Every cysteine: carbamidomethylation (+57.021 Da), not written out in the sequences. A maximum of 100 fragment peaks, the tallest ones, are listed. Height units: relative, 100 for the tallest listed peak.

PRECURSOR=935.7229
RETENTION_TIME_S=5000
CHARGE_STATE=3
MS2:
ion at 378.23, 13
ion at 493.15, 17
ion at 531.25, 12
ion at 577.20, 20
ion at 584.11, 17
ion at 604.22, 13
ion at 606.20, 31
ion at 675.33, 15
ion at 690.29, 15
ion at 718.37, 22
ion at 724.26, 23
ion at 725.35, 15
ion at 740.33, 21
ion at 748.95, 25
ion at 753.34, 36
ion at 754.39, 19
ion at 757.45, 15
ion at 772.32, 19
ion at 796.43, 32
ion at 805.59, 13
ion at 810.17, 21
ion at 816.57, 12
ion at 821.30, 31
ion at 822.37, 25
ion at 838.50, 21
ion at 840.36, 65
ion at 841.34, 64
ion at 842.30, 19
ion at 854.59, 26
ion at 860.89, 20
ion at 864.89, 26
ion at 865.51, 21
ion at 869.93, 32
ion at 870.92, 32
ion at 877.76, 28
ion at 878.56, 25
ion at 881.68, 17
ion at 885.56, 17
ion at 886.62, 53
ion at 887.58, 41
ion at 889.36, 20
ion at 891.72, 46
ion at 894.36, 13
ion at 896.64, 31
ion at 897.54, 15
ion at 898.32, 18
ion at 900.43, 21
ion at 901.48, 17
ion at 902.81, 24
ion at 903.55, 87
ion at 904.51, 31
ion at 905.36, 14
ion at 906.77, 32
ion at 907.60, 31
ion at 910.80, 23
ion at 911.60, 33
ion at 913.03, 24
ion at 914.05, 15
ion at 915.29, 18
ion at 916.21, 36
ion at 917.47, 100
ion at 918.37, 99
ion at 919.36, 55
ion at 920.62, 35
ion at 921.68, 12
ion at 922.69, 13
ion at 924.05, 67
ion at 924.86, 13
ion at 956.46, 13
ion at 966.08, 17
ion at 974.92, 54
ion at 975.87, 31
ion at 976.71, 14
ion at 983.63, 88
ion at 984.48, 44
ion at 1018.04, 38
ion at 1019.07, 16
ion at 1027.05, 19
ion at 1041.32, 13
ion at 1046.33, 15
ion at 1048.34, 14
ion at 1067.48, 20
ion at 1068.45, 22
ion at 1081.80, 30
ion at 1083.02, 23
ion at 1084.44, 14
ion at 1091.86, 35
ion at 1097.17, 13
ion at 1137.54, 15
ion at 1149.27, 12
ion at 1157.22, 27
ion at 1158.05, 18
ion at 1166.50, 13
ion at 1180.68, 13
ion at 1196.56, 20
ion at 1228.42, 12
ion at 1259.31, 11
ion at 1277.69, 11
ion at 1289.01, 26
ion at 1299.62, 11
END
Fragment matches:
- 378.23: y4
- 493.15: y5 +D
- 606.20: y6 +L
- 753.34: y7 +F
- 840.36: y8 +S
- 1067.48: y10 +QV
- 1196.56: y11 +E
- 956.46: b9
- 748.95: b13^2+
- 805.59: b14^2+ +L
- 869.93: b15^2+ +E
- 983.63: b17^2+ +QV
- 1027.05: b18^2+ +S
- 1157.22: b20^2+ +FL
- 675.33: b7-NH3
- 1068.45: b10-NH3
- 796.43: b14-H2O^2+
- 1018.04: b18-H2O^2+
- 860.89: y15^2+ or b15-H2O^2+
- 903.55: p-H3PO4^3+
- 754.39: y7 isotope
Candidates, best first:
  QPPSPQGS[Phospho]PEDDT[Phospho]LEQVSFLDSSGK (confidence 0.40)
  QPPS[Phospho]PQGSPEDDT[Phospho]LEQVSFLDSSGK (confidence 0.35)
  QPPS[Phospho]PQGS[Phospho]PEDDTLEQVSFLDSSGK (confidence 0.15)
Localization is not certain.

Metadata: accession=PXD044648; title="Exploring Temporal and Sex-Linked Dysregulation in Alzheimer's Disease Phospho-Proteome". The biological material was derived from Mus musculus. Sample details: material: hippocampus; time: 9 months of age; extract: TiO2-enriched phosphopeptides. The sample was digested using trypsin. Run on LTQ Orbitrap Elite, fragmented with CID. The fragment scans are low resolution (about ±0.5 m/z).